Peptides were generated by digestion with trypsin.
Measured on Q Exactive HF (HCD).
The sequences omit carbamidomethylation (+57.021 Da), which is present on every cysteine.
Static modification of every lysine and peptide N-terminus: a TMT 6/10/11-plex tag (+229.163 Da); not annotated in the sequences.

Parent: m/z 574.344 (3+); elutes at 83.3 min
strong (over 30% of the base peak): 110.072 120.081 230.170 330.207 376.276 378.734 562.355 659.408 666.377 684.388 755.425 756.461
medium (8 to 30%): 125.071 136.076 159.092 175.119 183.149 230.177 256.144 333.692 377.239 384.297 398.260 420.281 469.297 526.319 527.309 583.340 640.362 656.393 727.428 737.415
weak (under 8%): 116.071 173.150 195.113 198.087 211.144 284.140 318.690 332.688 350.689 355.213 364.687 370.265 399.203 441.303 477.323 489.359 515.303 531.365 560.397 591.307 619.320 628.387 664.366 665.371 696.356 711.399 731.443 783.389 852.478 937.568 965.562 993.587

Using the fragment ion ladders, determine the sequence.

The precursor is at m/z 574.344, its charge is 3+, and its neutral mass is 1720.010 Da.

Here is the y series, read from the C-terminus and starting from water plus a proton (19.018):
y1 376.276: +357.258 = K(+229.16)
y2 562.355: +186.079 = W
y3 659.408: +97.053 = P
y4 756.461: +97.053 = P
Mass difference, last y ion to MH+: 964.56 = an open gap

Beginning at a proton (1.007), read the b ions from the N-terminus:
b2 398.260: +397.253 = a mass that would fit A + P, after taking off the terminal +229.16
b3 469.297: +71.037 = A
b4 526.319: +57.022 = G
b5 583.340: +57.021 = G
b6 684.388: +101.048 = T
b7 755.425: +71.037 = A
b8 852.478: +97.053 = P
b9 965.562: +113.084 = L/I

From these steps alone: [397.253]AGGTAPLPPWK. L = Leu or Ile.

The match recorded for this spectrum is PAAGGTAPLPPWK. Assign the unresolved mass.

Gap 397.253 -> [+229.1629]-PA (397.253)
Peptide mass: 1720.008 Da (calculated).

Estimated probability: 0.99
Assigned peaks: 376.276 = y1, 562.355 = y2, 659.408 = y3, 330.207 = y3++, 756.461 = y4, 378.734 = y4++, 398.260 = b2, 469.297 = b3, 526.319 = b4, 583.340 = b5, 684.388 = b6, 755.425 = b7, 852.478 = b8, 965.562 = b9, 666.377 = b6-H2O, 737.415 = b7-H2O, 370.265 = a2, 441.303 = a3, 656.393 = a6, 727.428 = a7, 937.568 = a9, 183.149 = internal PL-CO, 195.113 = internal PP, 211.144 = internal PL, 256.144 = internal PW-CO, 284.140 = internal PW, 159.092 = immonium W, 230.170 = cleaved tag